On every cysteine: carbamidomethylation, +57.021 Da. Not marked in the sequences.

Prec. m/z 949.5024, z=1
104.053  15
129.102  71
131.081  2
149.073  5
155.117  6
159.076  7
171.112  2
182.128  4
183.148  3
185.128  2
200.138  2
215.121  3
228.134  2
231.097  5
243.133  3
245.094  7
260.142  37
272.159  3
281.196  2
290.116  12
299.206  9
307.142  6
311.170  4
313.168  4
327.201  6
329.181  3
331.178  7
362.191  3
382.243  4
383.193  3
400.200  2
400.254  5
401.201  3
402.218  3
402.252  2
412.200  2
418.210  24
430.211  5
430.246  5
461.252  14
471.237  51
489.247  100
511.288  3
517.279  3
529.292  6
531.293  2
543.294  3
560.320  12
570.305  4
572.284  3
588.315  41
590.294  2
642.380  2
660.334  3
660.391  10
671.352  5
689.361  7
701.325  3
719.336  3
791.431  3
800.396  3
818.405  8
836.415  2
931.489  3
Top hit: SAMKAVTEL
Estimated confidence: 99%
Other candidates: none in contention
Molecular formula: C40H72N10O14S; Matched intensity: 70%; Cleavages seen: 7 of 8; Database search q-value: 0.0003; Precursor neutral mass: 948.495 Da
Assigned peaks:
ion	m/z
imm. M	104.053
a2+	131.081
b2+	159.076
internal AV	171.112
internal KA	200.138
internal TE	231.097
y2-H2O+	243.133
internal MK	260.142
internal AVT	272.159
b3+	290.116
internal KAV	299.206
internal AMK	331.178
y3+	362.191
b4-H2O+	400.200
internal KAVT	400.254
internal AVTE	401.201
internal AMKA	402.218
b4+	418.210
internal MKAV	430.246
a5+	461.252
b5-H2O+	471.237
b5+	489.247
a6+	560.320
b6-H2O+	570.305
b6+	588.315
y6-H2O+	642.380
y6+	660.391
b7-H2O+	671.352
b7+	689.361
y7+	791.431
b8-H2O+	800.396
b8+	818.405
prec-H2O+	931.489

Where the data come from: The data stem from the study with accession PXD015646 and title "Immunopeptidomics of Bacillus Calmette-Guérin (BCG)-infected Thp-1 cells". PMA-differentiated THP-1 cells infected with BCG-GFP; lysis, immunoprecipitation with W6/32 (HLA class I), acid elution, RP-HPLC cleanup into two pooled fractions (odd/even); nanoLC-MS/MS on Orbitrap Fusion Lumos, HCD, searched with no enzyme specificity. Recorded for this sample: organism: Homo sapiens infected with Mycobacterium bovis BCG; strain: THP-1; material: macrophage-like cells (PMA-differentiated); treatment: infection with BCG-GFP; extract: HLA class I-bound peptides (W6/32 immunoprecipitation); fraction: pooled odd HPLC fractions. Proteolytic digestion was not part of the sample preparation. MS used: Orbitrap Fusion Lumos.